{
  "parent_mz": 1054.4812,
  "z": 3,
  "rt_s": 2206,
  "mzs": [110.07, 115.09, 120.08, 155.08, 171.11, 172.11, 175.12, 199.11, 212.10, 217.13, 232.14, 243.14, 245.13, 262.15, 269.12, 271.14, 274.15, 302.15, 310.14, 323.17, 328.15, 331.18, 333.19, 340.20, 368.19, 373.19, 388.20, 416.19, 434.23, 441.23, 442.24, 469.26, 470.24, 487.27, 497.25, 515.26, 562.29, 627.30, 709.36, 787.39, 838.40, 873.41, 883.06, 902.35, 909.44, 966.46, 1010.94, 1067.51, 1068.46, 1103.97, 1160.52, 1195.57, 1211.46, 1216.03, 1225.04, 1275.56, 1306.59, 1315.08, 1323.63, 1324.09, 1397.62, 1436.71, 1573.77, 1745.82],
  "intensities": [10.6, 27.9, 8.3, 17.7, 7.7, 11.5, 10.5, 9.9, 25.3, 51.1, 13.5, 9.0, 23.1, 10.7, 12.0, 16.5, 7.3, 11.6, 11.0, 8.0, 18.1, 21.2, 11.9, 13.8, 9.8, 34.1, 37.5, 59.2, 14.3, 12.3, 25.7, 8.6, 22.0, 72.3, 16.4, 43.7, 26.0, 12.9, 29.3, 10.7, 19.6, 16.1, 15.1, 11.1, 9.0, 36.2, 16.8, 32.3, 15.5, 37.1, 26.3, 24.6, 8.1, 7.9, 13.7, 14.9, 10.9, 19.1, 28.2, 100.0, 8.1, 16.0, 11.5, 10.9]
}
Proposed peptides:
* VGGGPFPTELADC[Carbamidomethyl]DGDHLQQTGAEFGATTGR	0.99
Modifications: carbamidomethylation on C13 | Molecular formula: C133H201N39O49S | Theoretical neutral mass: 3160.4156 Da | Precursor mass error: +1.9 ppm | Cleavages seen: 24 of 30 | From protein: Adenylosuccinate synthetase (purA, A0ABX6NJT5) | Protein positions: 275-305 | Species: Oceanidesulfovibrio marinus | Neutral mass: 3160.422 Da
Fragment annotation: imm(H) 110.07 | imm(F) 120.08 | int(GP) 155.08 | int(PT-CO) 171.11 | y1 175.12 | int(PT) 199.11 | int(GGP) 212.10 | int(PF-CO) 217.13 | y2 232.14 | a4 243.14 | int(PF) 245.13 | int(GGGP) 269.12 | b4 271.14 | int(GPF) 302.15 | int(PTE-H2O) 310.14 | int(PTE) 328.15 | y3 333.19 | a5 340.20 | b5 368.19 | y4 434.23 | int(PTEL) 441.23 | y5-H2O 487.27 | b6-H2O 497.25 | b6 515.26 | y6 562.29 | int(PTELAD) 627.30 | y7 709.36 | y15²⁺ 787.39 | y8 838.40 | y17²⁺ 873.41 | y9 909.44 | y10 966.46 | y19²⁺ 1010.94 | y11 1067.51 | y20²⁺ 1068.46 | y21²⁺ 1103.97 | y22²⁺ 1160.52 | y12 1195.57 | y23-H2O²⁺ 1216.03 | y23²⁺ 1225.04 | y24²⁺ 1275.56 | y25-H2O²⁺ 1315.08 | y13 1323.63 | y25²⁺ 1324.09 | y26²⁺ 1397.62 | y14 1436.71 | y15 1573.77 | y17 1745.82

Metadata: Sample species: Oceanidesulfovibrio marinus. Conditions of this sample: run type: fraction series; strain: CS1; material: cells. The enzyme used for digestion was trypsin. MS2 spectra: HCD, acquired on Q Exactive Plus.